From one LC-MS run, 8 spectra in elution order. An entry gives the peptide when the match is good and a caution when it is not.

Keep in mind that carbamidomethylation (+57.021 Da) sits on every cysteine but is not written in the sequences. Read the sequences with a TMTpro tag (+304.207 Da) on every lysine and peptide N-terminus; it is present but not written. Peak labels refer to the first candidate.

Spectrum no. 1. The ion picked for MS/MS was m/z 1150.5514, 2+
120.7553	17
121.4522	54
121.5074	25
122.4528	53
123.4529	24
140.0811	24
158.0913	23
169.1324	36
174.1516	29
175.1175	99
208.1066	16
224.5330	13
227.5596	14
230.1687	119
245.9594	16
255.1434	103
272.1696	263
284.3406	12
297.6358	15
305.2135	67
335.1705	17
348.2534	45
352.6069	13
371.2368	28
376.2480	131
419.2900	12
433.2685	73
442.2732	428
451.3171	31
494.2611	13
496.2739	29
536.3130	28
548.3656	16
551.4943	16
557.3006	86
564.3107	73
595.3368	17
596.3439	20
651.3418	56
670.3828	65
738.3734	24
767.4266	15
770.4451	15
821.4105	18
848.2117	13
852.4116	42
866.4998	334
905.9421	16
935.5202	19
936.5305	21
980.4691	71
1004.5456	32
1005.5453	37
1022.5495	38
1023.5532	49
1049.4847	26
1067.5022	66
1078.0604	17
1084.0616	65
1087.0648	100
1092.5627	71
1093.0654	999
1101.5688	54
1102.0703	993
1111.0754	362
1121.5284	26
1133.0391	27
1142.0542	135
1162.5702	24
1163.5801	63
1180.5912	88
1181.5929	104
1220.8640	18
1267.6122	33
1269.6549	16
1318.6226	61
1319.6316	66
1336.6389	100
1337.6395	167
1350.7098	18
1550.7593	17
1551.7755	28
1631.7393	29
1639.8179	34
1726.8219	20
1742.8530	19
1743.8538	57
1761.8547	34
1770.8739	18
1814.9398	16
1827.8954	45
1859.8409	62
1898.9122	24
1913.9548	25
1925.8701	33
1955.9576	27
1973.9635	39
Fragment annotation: 175.1175: y1; 272.1696: y2; 371.2368: y3; 442.2732: y4; 557.3006: y5; 670.3828: y6; 866.4998: y8; 376.2480: b1; 433.2685: b2; 564.3107: b3; 651.3418: b4; 738.3734: b5; 852.4116: b6; 980.4691: b7; 1067.5022: b8; 1180.5912: b9; 1267.6122: b10; 158.0913: y1-NH3; 255.1434: y2-NH3; 935.5202: y9-H3PO4; 1022.5495: y10-H3PO4; 1350.7098: y13-H3PO4; 1049.4847: b8-H2O; 1162.5702: b9-H2O; 1336.6389: b11-H3PO4; 348.2534: a1; 536.3130: a3; 1101.5688: parent-H3PO4++; 1142.0542: parent-NH3++; 496.2739: int PVLDA; 595.3368: int PVLDAV; 305.2135: tag ion; 936.5305: y9-H3PO4 iso1; 1023.5532: y10-H3PO4 iso1; 1181.5929: b9 iso1
Best candidate: AGMSSNQSISS(ph)PVLDAVPR
Confidence: 0.98

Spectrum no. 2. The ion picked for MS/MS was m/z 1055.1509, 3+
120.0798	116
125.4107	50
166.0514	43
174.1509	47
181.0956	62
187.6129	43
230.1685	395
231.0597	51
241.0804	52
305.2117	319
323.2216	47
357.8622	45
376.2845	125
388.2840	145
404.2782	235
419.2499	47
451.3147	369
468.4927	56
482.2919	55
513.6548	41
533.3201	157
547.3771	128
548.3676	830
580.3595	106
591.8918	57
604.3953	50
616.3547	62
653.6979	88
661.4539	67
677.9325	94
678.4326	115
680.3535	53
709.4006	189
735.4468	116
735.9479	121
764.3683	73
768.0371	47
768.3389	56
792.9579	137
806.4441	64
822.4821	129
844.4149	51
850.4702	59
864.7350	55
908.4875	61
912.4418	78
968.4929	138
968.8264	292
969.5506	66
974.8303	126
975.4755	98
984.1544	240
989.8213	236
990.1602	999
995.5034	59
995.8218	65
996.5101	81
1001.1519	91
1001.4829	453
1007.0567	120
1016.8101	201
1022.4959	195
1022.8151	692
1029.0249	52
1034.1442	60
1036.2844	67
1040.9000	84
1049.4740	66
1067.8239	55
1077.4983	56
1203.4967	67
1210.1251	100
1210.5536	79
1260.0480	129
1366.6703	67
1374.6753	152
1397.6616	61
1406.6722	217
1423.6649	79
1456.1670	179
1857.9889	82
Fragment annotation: 451.3147: y1; 548.3676: y2; 661.4539: y3; 547.3771: y4++; 604.3953: y5++; 677.9325: y6++; 735.4468: y7++; 792.9579: y8++; 850.4702: y9++; 1077.4983: y13++; 404.2782: b1; 533.3201: b2; 680.3535: b3; 616.3547: b3-CH4SO; 912.4418: b5-H3PO4; 376.2845: a1; 1049.4740: parent-NH3+++; 120.0798: imm. F; 305.2117: tag ion; 678.4326: y6++ iso1; 735.9479: y7++ iso1
Best candidate: VEM(ox)YS(ph)GS(ph)DDDDDFNKLPK
Confidence: 0.90

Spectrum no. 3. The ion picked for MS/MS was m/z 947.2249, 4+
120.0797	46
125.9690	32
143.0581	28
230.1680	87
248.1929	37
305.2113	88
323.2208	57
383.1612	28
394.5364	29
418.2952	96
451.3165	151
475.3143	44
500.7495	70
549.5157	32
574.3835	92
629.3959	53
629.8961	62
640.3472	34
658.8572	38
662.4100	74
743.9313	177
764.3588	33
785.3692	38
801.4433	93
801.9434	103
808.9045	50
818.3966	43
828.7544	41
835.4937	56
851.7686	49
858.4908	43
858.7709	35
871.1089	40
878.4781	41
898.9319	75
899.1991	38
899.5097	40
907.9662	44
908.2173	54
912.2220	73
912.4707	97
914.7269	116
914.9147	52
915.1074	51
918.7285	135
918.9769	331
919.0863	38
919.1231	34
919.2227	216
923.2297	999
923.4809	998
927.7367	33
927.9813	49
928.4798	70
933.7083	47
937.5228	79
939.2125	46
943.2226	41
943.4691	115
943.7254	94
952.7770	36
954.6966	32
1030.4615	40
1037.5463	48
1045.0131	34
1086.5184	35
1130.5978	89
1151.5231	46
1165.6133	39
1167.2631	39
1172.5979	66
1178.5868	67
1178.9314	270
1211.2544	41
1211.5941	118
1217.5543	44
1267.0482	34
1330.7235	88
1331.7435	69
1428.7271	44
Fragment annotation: 451.3165: y1; 662.4100: y3; 629.3959: y8++; 743.9313: y11++; 418.2952: b1; 475.3143: b2; 574.3835: b3; 835.4937: b5; 899.5097: y14-NH3++; 1086.5184: b7-NH3; 120.0797: imm. F; 305.2113: tag ion; 629.8961: y8++ iso1
Best candidate: IGVFNTS(ph)GGSHSGQNSGTLNGGDVINLRPNK
Confidence: 0.20
Also possible: IGVFNTSGGSHSGQNS(ph)GTLNGGDVINLRPNK (prob. 0.20); IGVFNTSGGSHS(ph)GQNSGTLNGGDVINLRPNK (prob. 0.15); IGVFNTSGGS(ph)HSGQNSGTLNGGDVINLRPNK (prob. 0.15)
These differ only in where the modification sits.

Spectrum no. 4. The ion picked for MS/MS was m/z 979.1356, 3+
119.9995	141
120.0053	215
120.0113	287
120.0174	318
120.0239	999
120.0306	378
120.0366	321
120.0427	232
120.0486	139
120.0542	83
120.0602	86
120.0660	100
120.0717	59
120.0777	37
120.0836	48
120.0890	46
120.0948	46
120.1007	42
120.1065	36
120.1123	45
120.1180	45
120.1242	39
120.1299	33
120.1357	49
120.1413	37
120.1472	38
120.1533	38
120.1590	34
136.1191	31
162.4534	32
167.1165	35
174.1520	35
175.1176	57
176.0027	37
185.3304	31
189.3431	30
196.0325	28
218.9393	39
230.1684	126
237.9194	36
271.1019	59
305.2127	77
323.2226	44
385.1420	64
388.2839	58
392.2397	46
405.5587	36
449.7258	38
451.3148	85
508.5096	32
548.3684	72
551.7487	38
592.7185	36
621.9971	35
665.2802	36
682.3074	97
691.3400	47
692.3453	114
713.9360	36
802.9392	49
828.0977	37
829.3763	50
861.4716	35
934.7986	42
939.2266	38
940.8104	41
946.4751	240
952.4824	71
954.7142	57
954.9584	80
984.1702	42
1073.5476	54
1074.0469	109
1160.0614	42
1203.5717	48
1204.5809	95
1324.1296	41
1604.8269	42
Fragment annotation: 271.1019: y2; 385.1420: y3; 682.3074: y6; 829.3763: y7; 1604.8269: y11; 802.9392: y11++; 1073.5476: y16++; 392.2397: b1; 665.2802: y6-NH3; 692.3453: b5-H3PO4; 1324.1296: b19-H2O++; 946.4751: parent-H3PO4+++; 120.0777: imm. F; 305.2127: tag ion; 1074.0469: y16++ iso1
Best candidate: SGSSS(ph)PDSEITELKFPSINHD
Confidence: 0.70
Also possible: SGSS(ph)SPDSEITELKFPSINHD (prob. 0.10); SGS(ph)SSPDSEITELKFPSINHD (prob. 0.05)
These differ only in where the modification sits.

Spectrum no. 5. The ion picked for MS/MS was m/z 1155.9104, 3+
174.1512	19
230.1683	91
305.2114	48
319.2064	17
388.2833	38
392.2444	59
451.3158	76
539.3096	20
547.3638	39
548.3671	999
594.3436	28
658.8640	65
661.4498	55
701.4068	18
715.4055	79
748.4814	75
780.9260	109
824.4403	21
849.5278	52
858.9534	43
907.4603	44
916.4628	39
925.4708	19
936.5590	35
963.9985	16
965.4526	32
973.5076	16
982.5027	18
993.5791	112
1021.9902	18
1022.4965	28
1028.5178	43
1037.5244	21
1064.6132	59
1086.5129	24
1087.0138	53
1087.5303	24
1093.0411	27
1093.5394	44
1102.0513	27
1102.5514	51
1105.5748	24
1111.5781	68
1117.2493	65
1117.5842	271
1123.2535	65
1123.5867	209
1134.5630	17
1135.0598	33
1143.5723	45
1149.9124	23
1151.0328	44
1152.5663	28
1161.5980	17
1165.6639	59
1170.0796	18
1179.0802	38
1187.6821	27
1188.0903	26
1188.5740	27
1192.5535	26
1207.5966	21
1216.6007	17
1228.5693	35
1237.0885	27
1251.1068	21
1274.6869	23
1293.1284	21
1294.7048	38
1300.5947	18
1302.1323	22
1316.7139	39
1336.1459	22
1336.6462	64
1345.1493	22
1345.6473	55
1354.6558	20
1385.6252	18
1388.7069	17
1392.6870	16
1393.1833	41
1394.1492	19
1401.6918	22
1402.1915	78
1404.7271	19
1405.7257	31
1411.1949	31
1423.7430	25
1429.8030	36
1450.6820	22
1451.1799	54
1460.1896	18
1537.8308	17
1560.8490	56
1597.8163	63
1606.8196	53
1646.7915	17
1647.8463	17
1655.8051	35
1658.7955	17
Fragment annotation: 451.3158: y1; 548.3671: y2; 661.4498: y3; 748.4814: y4; 849.5278: y5; 936.5590: y6; 993.5791: y7; 1064.6132: y8; 1165.6639: y9; 1294.7048: y10; 1423.7430: y11; 392.2444: b1; 539.3096: b2; 1187.6821: b5; 594.3436: b5++; 1316.7139: b6; 658.8640: b6++; 1429.8030: b7; 715.4055: b7++; 1560.8490: b8; 780.9260: b8++; 824.4403: b9++; 965.4526: b11++; 1021.9902: b12++; 1086.5129: b13++; 1151.0328: b14++; 1405.7257: y11-H2O; 858.9534: b10-H3PO4++; 916.4628: b11-H3PO4++; 1037.5244: b13-H3PO4++; 1102.0513: b14-H3PO4++; 1152.5663: b15-H3PO4++; 1192.5535: b15-H2O++; 1188.0903: b16-H3PO4++; 1228.5693: b16-NH3++; 1216.6007: b17-H3PO4++; 1300.5947: b18-NH3++; 1450.6820: b21-H2O++; 1451.1799: b21-NH3++; 1123.2535: parent-H3PO4+++; 1149.9124: parent-H2O+++; 305.2114: tag ion; 1022.4965: b12++ iso1; 1087.0138: b13++ iso1; 1102.5514: b14-H3PO4++ iso1; 1123.5867: parent-H3PO4+++ iso1
Best candidate: SFSKEELMSS(ph)DLEETAGSTSIPK
Confidence: 0.90
Also possible: SFSKEELMS(ph)SDLEETAGSTSIPK (prob. 0.10)
These differ only in where the modification sits.

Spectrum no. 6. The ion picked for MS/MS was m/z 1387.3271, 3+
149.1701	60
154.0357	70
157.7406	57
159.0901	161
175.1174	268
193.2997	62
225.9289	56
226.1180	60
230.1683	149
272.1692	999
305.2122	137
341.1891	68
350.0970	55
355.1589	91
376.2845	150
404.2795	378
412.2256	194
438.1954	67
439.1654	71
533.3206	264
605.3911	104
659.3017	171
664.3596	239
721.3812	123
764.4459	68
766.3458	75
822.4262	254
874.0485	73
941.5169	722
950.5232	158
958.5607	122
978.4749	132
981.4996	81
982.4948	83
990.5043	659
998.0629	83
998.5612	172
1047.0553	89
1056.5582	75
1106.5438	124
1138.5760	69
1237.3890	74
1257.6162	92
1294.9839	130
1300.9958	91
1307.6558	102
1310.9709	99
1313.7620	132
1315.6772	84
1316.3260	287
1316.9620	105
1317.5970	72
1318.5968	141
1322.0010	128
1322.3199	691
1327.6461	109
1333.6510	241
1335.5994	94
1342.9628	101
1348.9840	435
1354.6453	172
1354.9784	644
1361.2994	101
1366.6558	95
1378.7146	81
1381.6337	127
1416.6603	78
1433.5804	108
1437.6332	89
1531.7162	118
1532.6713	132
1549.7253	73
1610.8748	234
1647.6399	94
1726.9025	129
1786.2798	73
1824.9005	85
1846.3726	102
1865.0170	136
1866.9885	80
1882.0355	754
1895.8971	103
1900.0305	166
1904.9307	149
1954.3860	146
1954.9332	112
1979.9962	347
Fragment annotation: 175.1174: y1; 272.1692: y2; 439.1654: y3; 1979.9962: y14; 990.5043: y14++; 1047.0553: y15++; 404.2795: b1; 533.3206: b2; 664.3596: b3; 721.3812: b4; 822.4262: b5; 1433.5804: b10; 341.1891: y3-H3PO4; 412.2256: y4-H3PO4; 958.5607: y6-H3PO4; 764.4459: y11-H3PO4++; 1882.0355: y14-H3PO4; 941.5169: y14-H3PO4++; 981.4996: y14-H2O++; 998.0629: y15-H3PO4++; 978.4749: b7-H3PO4; 1106.5438: b8-H3PO4; 1335.5994: b10-H3PO4; 1895.8971: b28-H3PO4++; 376.2845: a1; 1354.6453: parent-H3PO4+++; 1381.6337: parent-NH3+++; 226.1180: int PQ; 350.0970: int DM(ox)S; 355.1589: int PQE; 159.0901: imm. W; 305.2122: tag ion; 998.5612: y15-H3PO4++ iso1; 1354.9784: parent-H3PO4+++ iso1
Best candidate: VEMGTSS(ph)QNDVDM(ox)SWIPQETLNQINKAS(ph)PR
Confidence: 0.45
Also possible: VEMGTS(ph)SQNDVDM(ox)SWIPQETLNQINKAS(ph)PR (prob. 0.45)
These differ only in where the modification sits.

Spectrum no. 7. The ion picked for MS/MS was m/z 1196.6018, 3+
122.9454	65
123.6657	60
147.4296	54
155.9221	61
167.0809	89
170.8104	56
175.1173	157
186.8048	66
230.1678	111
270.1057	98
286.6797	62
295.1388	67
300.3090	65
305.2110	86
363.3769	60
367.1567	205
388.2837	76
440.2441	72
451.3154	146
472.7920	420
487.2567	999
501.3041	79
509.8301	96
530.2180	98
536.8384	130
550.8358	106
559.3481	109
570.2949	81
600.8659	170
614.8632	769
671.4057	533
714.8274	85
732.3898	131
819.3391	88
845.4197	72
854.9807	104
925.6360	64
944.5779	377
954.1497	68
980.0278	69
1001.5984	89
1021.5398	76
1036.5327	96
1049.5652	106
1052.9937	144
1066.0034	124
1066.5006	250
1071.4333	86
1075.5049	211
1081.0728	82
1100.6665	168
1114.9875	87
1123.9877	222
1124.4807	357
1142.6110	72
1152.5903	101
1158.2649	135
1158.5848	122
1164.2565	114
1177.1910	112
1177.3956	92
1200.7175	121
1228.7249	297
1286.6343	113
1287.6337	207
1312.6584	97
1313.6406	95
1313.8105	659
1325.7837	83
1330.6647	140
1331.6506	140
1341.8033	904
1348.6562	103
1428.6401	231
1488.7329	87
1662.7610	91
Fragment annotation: 175.1173: y1; 487.2567: y5; 1428.6401: y14; 714.8274: y14++; 1123.9877: y22++; 944.5779: b6; 472.7920: b6++; 1001.5984: b7; 501.3041: b7++; 1100.6665: b8; 550.8358: b8++; 1228.7249: b9; 614.8632: b9++; 1341.8033: b10; 671.4057: b10++; 570.2949: y6-H3PO4; 1330.6647: y14-H3PO4; 1114.9875: y22-H2O++; 1021.5398: b17-NH3++; 1313.8105: a10; 270.1057: int PGD; 367.1567: int PPGD; 530.2180: int PPGDY; 305.2110: tag ion; 1124.4807: y22++ iso1
Best candidate: RVVLGDGVQLPPGDYSTTPGGTLFSTT(ph)PGGTR
Confidence: 0.30
Also possible: RVVLGDGVQLPPGDYSTTPGGT(ph)LFSTTPGGTR (prob. 0.20); RVVLGDGVQLPPGDYSTT(ph)PGGTLFSTTPGGTR (prob. 0.15); RVVLGDGVQLPPGDYS(ph)TTPGGTLFSTTPGGTR (prob. 0.10)
These differ only in where the modification sits.

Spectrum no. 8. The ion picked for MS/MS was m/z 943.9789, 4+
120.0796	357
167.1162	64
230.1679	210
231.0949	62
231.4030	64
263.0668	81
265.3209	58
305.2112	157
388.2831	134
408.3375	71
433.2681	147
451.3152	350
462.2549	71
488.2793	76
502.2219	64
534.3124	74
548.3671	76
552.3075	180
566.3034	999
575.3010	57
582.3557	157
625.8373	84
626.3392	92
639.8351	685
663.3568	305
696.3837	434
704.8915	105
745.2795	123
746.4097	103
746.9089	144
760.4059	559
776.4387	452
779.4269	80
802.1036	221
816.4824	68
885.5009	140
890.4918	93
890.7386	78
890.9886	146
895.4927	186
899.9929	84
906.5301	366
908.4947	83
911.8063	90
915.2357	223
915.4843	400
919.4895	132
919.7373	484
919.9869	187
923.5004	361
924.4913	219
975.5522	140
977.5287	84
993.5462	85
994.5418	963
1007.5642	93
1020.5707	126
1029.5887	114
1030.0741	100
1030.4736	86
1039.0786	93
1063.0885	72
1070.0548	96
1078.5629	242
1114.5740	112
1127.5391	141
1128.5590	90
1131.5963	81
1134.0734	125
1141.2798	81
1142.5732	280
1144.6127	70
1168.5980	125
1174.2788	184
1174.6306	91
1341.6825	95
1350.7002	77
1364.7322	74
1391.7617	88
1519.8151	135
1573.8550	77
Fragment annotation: 451.3152: y1; 582.3557: y2; 906.5301: y5; 1127.5391: y14++; 433.2681: b1; 534.3124: b2; 663.3568: b3; 776.4387: b4; 923.5004: b5; 994.5418: b6; 1131.5963: b7; 566.3034: b7++; 639.8351: b8++; 1391.7617: b9; 696.3837: b9++; 1519.8151: b10; 760.4059: b10++; 1350.7002: b18++; 975.5522: y6-H3PO4; 488.2793: y6-H3PO4++; 1078.5629: y14-H3PO4++; 977.5287: b6-NH3; 1114.5740: b7-NH3; 1341.6825: b18-H2O++; 919.4895: parent-H3PO4++++; 231.0949: int TE; 816.4824: int PSAQK; 120.0796: imm. F; 305.2112: tag ion; 919.7373: parent-H3PO4++++ iso1; 919.9869: parent-H3PO4++++ iso2
Best candidate: QTELFAHFIQPSAQKS(ph)PTS(ph)PLNMK
Confidence: 0.55
Also possible: QTELFAHFIQPSAQKSPT(ph)S(ph)PLNMK (prob. 0.20); QTELFAHFIQPS(ph)AQKSPTS(ph)PLNMK (prob. 0.20)
These differ only in where the modification sits.

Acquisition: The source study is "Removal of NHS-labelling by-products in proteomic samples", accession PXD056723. The study covers Homo sapiens and Bos taurus. Tryptic digests labelled with TMTpro, quenched/treated with Tris, hydroxylamine or methylamine (or methanol, ammonium hydroxide for protein mix, 3 h); channels pooled and phosphopeptides enriched with magnetic Zr IMAC beads; LC-MS/MS on Orbitrap Ascend. Recorded for this sample: strain: Expi293; material: cell line tryptic peptides; treatment: pooled quench conditions; extract: phosphopeptide enriched (Zr IMAC); pooled channels: Tris, hydroxylamine, methylamine quench. Protease used: trypsin. Fragmentation by HCD; spectra measured on Orbitrap Ascend.